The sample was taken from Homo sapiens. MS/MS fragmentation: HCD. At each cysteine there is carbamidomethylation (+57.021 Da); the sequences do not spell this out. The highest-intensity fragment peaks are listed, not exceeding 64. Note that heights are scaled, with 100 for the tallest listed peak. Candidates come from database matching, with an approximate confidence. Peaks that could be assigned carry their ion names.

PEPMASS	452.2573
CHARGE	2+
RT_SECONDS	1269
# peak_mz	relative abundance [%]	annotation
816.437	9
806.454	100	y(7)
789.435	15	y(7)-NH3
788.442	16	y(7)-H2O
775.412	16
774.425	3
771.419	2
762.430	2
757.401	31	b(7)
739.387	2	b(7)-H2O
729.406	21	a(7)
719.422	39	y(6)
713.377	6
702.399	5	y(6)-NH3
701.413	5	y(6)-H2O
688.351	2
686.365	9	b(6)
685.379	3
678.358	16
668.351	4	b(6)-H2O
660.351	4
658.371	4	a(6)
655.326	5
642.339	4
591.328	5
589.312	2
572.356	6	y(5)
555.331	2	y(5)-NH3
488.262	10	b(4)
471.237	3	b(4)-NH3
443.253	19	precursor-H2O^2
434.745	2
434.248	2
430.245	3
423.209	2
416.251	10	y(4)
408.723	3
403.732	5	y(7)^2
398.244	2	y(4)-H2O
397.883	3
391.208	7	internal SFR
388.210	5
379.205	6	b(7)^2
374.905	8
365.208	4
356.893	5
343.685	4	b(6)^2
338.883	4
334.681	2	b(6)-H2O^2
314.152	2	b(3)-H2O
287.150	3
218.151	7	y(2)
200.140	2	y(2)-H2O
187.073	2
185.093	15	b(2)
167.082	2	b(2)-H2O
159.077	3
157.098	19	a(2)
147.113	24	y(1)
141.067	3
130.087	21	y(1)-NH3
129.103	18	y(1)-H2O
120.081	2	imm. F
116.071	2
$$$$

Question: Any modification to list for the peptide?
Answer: No, none.

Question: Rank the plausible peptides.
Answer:
- PSFRPTAK | confident

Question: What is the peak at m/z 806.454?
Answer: m/z 806.454: y(7), the last 7 residues (SFRPTAK), charge 1+.

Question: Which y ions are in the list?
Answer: y1, y2, y4, y5, y6 and y7.